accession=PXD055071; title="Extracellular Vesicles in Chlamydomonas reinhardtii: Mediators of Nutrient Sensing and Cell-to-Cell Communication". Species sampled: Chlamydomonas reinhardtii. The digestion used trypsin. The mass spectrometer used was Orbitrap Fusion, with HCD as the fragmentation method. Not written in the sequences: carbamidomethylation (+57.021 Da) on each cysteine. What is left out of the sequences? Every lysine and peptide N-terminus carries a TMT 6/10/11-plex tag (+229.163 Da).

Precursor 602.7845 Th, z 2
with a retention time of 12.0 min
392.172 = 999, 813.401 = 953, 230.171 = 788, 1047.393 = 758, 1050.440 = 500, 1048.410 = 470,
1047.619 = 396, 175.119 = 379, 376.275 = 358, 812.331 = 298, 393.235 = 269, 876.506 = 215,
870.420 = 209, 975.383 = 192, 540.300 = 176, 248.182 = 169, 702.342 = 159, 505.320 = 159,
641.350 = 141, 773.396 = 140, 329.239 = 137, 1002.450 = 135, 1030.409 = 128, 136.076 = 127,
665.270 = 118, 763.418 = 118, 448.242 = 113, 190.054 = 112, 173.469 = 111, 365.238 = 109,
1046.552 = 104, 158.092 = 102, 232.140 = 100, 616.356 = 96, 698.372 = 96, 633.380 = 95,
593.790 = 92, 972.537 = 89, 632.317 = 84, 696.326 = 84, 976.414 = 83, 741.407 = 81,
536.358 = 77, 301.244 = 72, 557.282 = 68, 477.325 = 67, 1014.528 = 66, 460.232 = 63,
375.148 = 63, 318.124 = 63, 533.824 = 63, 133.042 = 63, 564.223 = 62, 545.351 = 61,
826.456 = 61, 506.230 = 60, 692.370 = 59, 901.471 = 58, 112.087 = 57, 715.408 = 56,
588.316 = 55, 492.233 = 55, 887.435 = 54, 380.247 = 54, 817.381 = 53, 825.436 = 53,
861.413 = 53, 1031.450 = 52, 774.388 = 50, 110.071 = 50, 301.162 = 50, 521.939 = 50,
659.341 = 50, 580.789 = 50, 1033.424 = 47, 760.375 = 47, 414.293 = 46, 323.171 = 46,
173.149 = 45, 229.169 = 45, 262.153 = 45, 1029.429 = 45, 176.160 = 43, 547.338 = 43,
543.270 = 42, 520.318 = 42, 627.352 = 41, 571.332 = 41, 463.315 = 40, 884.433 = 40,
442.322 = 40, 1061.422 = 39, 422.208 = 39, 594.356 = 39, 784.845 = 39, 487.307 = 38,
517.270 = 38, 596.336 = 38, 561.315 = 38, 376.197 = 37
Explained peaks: 175.119 y1, 392.172 y3, 564.223 y5, 665.270 y6, 812.331 y7, 393.235 b1, 540.300 b2, 641.350 b3, 698.372 b4, 813.401 b5, 870.420 b6, 158.092 y1-NH3, 318.124 y2-NH3, 375.148 y3-NH3, 365.238 a1, 112.087 immonium R-NH3, 133.042 immonium C(cam), 136.076 immonium Y, 230.171 cleaved tag
Best match: YFTGDGCR, probability 99%
Modified residues: only the fixed ones | Molecular formula: C49[13C]4H78N13[15N]O16S | Share of listed intensity explained: 39% | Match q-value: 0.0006 | Cleavage: one end was not made by the enzyme | Order taken from the database: none